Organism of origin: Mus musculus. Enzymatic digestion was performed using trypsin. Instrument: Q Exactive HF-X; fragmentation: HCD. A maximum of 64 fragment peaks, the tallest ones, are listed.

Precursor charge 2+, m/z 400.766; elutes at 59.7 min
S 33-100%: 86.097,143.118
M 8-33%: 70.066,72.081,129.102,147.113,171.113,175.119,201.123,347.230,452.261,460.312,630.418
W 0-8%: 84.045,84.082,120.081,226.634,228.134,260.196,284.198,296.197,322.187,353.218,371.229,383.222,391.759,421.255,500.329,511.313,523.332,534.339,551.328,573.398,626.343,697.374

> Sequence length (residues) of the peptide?
Residue count: 8.

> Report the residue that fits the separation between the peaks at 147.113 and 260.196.
Here the gap is 113.083, a match for leucine or isoleucine (L/I) with its residue mass of 113.084.

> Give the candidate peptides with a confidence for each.
* GLGILSLK (0.99)

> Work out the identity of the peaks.
143.118: a(2)+, 86.097: imm L/I, 630.418: y(6)+, 171.113: b(2)+, 201.123: LS internal, 147.113: y(1)+, 347.230: y(3)+, 460.312: y(4)+, 129.102: y(1)-H2O+, 260.196: y(2)+, 84.082: imm K-NH3, 371.229: GILS internal, 228.134: b(3)+, 284.198: LGI internal, 391.759: p-H2O++, 573.398: y(5)+

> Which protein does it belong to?
Stalled ribosome sensor GCN1 (Gcn1, E9PVA8), residues 1407 to 1414.

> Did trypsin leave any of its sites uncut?
No, none.